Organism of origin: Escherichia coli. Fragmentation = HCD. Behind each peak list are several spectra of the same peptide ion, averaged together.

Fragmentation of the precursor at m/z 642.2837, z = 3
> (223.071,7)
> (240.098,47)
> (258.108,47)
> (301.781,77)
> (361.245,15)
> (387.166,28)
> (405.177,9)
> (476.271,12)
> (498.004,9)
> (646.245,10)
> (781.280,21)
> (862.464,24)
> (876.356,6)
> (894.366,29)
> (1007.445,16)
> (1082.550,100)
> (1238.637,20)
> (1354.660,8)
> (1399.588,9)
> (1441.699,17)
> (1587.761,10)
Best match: EQFS(ph)DGVGYSWIDTLK, 0.70 / EQFSDGVGY(ph)SWIDTLK, 0.25
Protein match: Asparagine synthetase B [glutamine-hydrolyzing] (asnB, P22106)
Protein positions: 451-466
Species: Escherichia coli
Matched peaks under the best match:
  361.245 y3
  476.271 y4
  862.464 y7
  1082.550 y9
  1238.637 y11
  258.108 b2
  405.177 b3
  240.098 b2-H2O
  387.166 b3-H2O
  646.245 b6-H3PO4